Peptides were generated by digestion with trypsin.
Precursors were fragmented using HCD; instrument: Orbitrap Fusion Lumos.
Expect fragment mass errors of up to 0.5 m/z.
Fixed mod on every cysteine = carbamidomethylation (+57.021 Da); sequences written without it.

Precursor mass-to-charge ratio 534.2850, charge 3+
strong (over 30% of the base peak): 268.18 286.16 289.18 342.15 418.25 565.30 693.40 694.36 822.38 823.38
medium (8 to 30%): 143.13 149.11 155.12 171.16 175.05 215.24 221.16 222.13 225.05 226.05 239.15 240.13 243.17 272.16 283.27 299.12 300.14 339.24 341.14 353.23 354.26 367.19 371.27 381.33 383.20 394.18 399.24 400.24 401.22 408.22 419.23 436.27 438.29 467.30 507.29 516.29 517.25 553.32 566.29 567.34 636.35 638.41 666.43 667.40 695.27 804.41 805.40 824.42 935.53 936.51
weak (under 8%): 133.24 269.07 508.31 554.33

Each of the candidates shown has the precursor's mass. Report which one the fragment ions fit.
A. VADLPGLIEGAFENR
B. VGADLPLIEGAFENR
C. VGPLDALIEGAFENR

Answer A: VADLPGLIEGAFENR. Ion matches (b and y): 14 for A, 11 for B and 12 for C.

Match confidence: 99%
Identified fragments: a2 = 143.13; b2 = 171.16; y1 = 175.05; b3-H2O = 268.18; y2-NH3 = 272.16; y4 2+ = 283.27; b3 = 286.16; y2 = 289.18; a4 = 371.27; b8-H2O 2+ or b4-H2O = 381.33; b4 = 399.24; y3-NH3 = 401.22; y3 = 418.25; y3 M+1 = 419.23; b6 or y10 2+ = 553.32; y4 = 565.30; y4 M+1 = 566.29; y5 = 636.35; b7 = 666.43; b7 M+1 = 667.40; y6 = 693.40; y6 M+1 = 694.36; y7 = 822.38; y7 M+1 = 823.38; y8 = 935.53; y8 M+1 = 936.51